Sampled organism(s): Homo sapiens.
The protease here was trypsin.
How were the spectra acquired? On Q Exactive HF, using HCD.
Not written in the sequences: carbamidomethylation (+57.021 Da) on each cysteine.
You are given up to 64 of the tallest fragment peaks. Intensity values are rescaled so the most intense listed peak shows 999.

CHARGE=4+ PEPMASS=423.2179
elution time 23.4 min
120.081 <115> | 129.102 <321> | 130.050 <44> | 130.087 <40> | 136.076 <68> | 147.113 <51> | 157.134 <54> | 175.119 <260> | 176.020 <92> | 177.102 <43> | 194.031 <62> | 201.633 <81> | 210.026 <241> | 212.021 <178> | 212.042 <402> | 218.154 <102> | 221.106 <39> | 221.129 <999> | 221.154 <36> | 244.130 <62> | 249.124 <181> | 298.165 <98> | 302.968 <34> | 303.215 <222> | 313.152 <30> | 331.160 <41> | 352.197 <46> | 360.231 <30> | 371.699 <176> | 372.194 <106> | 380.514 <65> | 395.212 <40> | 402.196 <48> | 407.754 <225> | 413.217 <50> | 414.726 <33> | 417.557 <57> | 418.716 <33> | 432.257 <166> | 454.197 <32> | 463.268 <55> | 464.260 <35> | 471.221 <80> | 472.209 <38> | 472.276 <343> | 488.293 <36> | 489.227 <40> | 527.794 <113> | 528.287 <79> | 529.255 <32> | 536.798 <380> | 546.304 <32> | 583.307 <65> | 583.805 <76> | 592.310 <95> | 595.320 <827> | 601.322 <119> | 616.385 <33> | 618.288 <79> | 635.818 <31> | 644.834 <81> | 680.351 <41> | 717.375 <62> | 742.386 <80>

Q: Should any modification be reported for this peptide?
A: No, none to report.

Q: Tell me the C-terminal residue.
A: R, that is, arginine.

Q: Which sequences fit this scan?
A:
  KDSASEEEARVGAGKR (firm)

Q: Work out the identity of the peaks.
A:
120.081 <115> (unknown) | 129.102 <321> (unknown) | 130.050 <44> (unknown) | 130.087 <40> (unknown) | 136.076 <68> (unknown) | 147.113 <51> (unknown) | 157.134 <54> (unknown) | 175.119 <260> (y1) | 176.020 <92> (unknown) | 177.102 <43> (unknown) | 194.031 <62> (unknown) | 201.633 <81> (unknown) | 210.026 <241> (unknown) | 212.021 <178> (unknown) | 212.042 <402> (unknown) | 218.154 <102> (unknown) | 221.106 <39> (unknown) | 221.129 <999> (unknown) | 221.154 <36> (unknown) | 244.130 <62> (b2) | 249.124 <181> (unknown) | 298.165 <98> (unknown) | 302.968 <34> (unknown) | 303.215 <222> (y2) | 313.152 <30> (b3-H2O) | 331.160 <41> (b3) | 352.197 <46> (unknown) | 360.231 <30> (y3) | 371.699 <176> (unknown) | 372.194 <106> (unknown) | 380.514 <65> (unknown) | 395.212 <40> (unknown) | 402.196 <48> (b4) | 407.754 <225> (y8++) | 413.217 <50> (unknown) | 414.726 <33> (unknown) | 417.557 <57> (unknown) | 418.716 <33> (prec-H2O++++) | 432.257 <166> (unknown) | 454.197 <32> (unknown) | 463.268 <55> (y9-H2O++) | 464.260 <35> (unknown) | 471.221 <80> (b5-H2O) | 472.209 <38> (b5-NH3) | 472.276 <343> (y9++) | 488.293 <36> (y5) | 489.227 <40> (b5) | 527.794 <113> (y10-H2O++) | 528.287 <79> (y10-NH3++) | 529.255 <32> (unknown) | 536.798 <380> (y10++) | 546.304 <32> (unknown) | 583.307 <65> (unknown) | 583.805 <76> (unknown) | 592.310 <95> (y11-H2O++) | 595.320 <827> (unknown) | 601.322 <119> (y11++) | 616.385 <33> (unknown) | 618.288 <79> (unknown) | 635.818 <31> (unknown) | 644.834 <81> (y12++) | 680.351 <41> (y13++) | 717.375 <62> (unknown) | 742.386 <80> (unknown)

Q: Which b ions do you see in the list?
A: b2, b3, b4 and b5.